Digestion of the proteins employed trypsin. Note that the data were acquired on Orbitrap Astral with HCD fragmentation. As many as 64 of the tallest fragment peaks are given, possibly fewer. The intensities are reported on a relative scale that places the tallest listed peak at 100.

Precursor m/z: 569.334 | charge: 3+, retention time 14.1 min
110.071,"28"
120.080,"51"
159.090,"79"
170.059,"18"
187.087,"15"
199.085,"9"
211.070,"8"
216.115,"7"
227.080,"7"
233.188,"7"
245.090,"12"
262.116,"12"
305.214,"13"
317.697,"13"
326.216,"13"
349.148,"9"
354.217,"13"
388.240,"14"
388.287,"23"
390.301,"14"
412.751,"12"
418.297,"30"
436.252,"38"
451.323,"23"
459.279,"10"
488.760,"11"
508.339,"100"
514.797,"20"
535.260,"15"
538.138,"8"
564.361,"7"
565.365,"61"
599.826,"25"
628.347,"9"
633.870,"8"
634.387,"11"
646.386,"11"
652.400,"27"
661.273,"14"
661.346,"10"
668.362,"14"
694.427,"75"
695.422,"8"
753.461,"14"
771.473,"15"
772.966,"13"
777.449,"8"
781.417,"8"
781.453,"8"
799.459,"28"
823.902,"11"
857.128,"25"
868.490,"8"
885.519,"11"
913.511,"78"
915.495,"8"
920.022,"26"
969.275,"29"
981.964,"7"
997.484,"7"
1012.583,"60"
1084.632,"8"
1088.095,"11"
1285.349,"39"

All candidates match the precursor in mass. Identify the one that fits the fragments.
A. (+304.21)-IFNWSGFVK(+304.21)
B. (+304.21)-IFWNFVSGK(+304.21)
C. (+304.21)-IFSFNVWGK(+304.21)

Option C: (+304.21)-IFSFNVWGK(+304.21).

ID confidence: high, 99%
Peak annotations:
  120.080 imm F
  159.090 imm W
  305.214 whole tag
  349.148 int(SFN)
  390.301 a1
  418.297 b1
  451.323 y1
  508.339 y2
  565.365 b2
  634.387 b3-18
  652.400 b3
  694.427 y3
  771.473 a4
  781.453 b4-18
  799.459 b4
  885.519 a5
  913.511 b5
  1012.583 b6